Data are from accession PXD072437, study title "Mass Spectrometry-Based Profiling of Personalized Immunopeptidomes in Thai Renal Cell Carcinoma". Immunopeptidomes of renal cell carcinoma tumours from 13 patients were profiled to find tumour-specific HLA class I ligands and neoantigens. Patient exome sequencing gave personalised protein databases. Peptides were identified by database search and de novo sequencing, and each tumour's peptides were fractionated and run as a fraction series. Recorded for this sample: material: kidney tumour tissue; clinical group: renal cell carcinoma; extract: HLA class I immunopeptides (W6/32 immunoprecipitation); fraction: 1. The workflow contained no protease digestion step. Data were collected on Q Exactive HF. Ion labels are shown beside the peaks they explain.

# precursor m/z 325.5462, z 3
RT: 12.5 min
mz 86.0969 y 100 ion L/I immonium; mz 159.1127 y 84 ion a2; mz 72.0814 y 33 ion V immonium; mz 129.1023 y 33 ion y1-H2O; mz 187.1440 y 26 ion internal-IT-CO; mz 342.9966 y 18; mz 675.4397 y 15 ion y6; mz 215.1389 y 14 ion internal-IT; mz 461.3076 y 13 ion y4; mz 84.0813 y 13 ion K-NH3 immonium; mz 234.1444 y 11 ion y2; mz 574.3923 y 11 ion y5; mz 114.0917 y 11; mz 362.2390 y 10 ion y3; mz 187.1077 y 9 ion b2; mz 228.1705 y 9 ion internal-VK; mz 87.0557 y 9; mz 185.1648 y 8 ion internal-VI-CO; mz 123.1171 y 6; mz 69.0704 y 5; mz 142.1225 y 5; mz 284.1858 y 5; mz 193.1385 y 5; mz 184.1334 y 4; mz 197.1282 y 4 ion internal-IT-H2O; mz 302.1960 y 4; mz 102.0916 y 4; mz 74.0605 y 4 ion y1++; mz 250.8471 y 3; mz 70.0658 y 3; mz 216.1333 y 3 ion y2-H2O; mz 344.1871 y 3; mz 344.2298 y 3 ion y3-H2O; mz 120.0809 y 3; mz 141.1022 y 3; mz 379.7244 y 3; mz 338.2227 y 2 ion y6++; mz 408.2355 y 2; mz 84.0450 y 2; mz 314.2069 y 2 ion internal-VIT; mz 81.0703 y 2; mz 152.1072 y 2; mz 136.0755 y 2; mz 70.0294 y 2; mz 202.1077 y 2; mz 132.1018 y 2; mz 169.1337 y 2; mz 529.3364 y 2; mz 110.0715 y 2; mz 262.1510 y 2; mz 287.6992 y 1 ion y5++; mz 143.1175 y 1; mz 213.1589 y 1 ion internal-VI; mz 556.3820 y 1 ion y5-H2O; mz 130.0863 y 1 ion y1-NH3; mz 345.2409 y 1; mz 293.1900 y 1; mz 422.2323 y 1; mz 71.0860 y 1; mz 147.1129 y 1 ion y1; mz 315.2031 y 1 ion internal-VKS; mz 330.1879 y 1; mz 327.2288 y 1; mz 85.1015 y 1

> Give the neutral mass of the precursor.
Using (m/z − 1.00728) × 3, the mass is 973.617 Da.

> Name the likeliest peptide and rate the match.
1. SVITIVKSK	99%

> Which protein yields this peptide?
Transcription factor MafG (MAFG, O15525), residues 149 to 157.

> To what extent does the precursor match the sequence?
That is an error of -0.4 ppm, since the calculated m/z is 325.5463.

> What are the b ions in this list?
b2.